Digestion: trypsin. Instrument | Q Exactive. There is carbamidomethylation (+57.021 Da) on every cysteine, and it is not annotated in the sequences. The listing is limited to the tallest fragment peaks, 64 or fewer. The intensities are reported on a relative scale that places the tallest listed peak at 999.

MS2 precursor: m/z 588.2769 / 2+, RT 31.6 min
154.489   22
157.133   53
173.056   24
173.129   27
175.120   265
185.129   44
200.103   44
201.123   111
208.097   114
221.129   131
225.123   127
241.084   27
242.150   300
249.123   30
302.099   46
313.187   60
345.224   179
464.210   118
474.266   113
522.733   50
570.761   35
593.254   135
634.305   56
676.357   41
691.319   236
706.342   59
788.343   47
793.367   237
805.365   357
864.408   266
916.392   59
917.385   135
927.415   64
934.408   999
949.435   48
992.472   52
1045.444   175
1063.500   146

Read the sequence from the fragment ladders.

The precursor is at m/z 588.2769, its charge is 2+, and its neutral mass is 1174.539 Da.

Reading the y ions from the C-terminus, with water plus a proton (19.018) as the start:
y1 175.120: +156.102 = R
y3 345.224: +170.104 = perhaps A + V, or G + L/I (order unknown)
y4 474.266: +129.042 = E
y5 634.305: +160.039 = C(+57.02)
y6 691.319: +57.014 = G
y7 805.365: +114.046 = N
y8 934.408: +129.043 = E
Step from the last y ion to MH+: 241.14 = perhaps L/I + Q (order unknown)

Putting the steps together: <gap 241.14>ENGCE<gap 170.104>R. This is not a full sequence.

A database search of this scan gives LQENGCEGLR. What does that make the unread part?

LQ accounts for the 241.14 gap (calc. 241.143).
GL accounts for the 170.104 gap (calc. 170.106).
Whole peptide: calculated 1174.540 Da, measured 1174.539.

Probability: 99%
Fragment assignments:
175.120 y1
345.224 y3
474.266 y4
634.305 y5
691.319 y6
805.365 y7
934.408 y8
242.150 b2
788.343 y7-NH3
916.392 y8-H2O
917.385 y8-NH3
1045.444 y9-NH3
522.733 y9-H2O²⁺
225.123 b2-NH3